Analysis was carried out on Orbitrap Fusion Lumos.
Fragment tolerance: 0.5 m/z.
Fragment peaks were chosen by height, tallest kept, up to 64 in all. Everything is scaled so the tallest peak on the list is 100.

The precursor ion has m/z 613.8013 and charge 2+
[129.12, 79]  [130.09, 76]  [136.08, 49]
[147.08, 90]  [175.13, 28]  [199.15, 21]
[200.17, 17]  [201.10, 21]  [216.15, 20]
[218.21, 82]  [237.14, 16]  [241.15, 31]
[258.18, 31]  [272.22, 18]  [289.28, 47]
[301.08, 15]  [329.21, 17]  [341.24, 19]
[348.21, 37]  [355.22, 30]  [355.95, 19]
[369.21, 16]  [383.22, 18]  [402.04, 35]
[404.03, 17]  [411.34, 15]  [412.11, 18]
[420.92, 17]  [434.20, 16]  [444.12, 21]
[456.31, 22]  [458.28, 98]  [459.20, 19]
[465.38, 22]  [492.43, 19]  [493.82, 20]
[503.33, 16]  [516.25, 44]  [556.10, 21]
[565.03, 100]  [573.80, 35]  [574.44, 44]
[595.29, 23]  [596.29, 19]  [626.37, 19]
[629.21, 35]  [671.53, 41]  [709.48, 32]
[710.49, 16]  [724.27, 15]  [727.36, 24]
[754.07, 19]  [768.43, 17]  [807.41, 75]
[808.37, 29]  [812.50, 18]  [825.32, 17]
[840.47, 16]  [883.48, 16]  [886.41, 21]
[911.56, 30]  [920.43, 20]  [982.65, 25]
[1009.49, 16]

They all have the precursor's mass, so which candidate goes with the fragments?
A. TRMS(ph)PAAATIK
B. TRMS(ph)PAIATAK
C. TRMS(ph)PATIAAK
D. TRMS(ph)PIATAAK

Final answer: C, TRMS(ph)PATIAAK. b and y ions matched to peaks: 7 for A, 9 for B, 12 for C and 9 for D.

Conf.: probable
Also possible: T(ph)RMSPATIAAK, outside chance
Interpreted peaks (top candidate):
129.12,y1-H2O
147.08,y1
218.21,y2
241.15,b2-NH3
258.18,b2
272.22,y3-NH3
289.28,y3
420.92,b8-H3PO4^2
456.31,b9-H3PO4^2
458.28,b4-H3PO4
459.20,b4-H3PO4 isotope
503.33,y5
556.10,b4
565.03,p-H3PO4^2
574.44,y6
626.37,b6-H3PO4
671.53,y7
724.27,b6
727.36,b7-H3PO4
807.41,b7-H2O
825.32,b7
840.47,b8-H3PO4
911.56,b9-H3PO4
920.43,b8-H2O
982.65,b10-H3PO4
1009.49,b9